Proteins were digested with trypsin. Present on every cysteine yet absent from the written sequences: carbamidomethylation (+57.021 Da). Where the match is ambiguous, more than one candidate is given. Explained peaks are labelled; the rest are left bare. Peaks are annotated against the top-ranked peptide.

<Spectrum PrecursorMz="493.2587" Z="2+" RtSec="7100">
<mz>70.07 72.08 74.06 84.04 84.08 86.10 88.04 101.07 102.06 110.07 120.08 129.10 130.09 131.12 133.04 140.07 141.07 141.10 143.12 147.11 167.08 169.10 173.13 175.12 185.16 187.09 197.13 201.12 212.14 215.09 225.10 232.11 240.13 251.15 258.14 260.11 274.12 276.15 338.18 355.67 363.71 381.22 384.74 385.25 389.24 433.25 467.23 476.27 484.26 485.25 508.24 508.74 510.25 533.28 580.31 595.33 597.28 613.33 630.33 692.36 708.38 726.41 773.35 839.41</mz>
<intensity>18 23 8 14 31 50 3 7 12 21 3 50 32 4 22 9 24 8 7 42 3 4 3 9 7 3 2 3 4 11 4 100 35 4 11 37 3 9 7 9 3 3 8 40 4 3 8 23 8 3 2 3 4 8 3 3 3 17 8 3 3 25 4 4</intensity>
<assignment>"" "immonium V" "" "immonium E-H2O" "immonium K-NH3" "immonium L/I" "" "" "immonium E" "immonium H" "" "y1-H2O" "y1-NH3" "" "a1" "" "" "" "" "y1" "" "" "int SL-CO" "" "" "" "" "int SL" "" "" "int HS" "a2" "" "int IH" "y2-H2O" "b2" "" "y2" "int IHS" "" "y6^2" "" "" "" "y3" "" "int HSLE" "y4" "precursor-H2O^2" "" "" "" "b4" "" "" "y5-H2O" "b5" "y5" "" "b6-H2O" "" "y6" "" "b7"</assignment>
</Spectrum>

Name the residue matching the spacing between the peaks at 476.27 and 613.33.
The residue mass of histidine (H) is 137.06, which matches the gap of 137.06.

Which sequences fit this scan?
CVIHSLEK (prob. 99%)

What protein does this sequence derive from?
Phenylalanine--tRNA ligase beta subunit (pheT, P56145, Helicobacter pylori), residues 729 to 736.

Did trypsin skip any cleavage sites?
No, none.